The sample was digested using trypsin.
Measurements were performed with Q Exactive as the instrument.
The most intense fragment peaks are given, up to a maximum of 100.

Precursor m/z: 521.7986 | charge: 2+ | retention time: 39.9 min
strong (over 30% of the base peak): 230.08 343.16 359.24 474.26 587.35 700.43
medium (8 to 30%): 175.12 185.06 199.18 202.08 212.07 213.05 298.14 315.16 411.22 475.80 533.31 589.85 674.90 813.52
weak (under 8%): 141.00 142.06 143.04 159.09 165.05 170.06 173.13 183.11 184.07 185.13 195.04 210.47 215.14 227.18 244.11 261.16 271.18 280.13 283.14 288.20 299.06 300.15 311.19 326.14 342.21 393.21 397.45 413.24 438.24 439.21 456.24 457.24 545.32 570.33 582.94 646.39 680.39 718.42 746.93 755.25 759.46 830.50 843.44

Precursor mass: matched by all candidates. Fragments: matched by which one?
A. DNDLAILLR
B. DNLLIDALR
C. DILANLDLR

Selected: B, DNLLIDALR.

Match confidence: high
Ion assignments: 587.35 -> y5; 230.08 -> b2; 700.43 -> y6; 474.26 -> y4; 359.24 -> y3; 343.16 -> b3; 813.52 -> y7; 175.12 -> y1; 213.05 -> b2-NH3; 199.18 -> int(LL-CO); 212.07 -> b2-H2O; 315.16 -> a3; 202.08 -> a2; 342.21 -> y6-NH3^2; 300.15 -> int(IDA); 227.18 -> int(LL); 326.14 -> b3-NH3; 456.24 -> b4; 271.18 -> y2-NH3; 413.24 -> int(LIDA); 438.24 -> b4-H2O; 457.24 -> y4-NH3; 288.20 -> y2; 185.13 -> int(AL); 439.21 -> b4-NH3